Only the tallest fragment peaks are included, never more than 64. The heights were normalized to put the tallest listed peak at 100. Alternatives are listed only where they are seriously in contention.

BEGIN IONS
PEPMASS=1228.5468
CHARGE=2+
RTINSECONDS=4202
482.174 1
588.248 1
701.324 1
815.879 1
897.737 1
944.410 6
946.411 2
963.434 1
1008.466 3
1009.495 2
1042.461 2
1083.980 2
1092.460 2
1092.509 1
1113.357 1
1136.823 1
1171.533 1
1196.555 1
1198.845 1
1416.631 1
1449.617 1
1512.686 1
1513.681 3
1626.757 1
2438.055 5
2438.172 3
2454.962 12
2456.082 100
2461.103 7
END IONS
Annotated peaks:
2456.082,precursor
944.410,b9
1008.466,y8
1512.686,y12
701.324,b7
1196.555,precursor-CH4SO++
588.248,b6
1626.757,y13
Potential peptides:
- C[+57.0215]LGDAALENPPYM[+15.9949]PPLESM[+15.9949]YR, probability 90%
Backbone bonds with an ion: 5 of 20
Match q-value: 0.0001
Neutral mass: 2455.079 Da
Order not shown by the fragments: C1-A6, P10-M13, P14-R21

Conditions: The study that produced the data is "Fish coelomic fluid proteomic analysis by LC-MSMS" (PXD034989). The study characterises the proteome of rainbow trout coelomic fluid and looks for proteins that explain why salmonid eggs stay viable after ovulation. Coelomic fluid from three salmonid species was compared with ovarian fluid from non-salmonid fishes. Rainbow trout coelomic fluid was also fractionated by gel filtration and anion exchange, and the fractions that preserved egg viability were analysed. The proteins were cleaved with trypsin. Acquired on timsTOF Pro.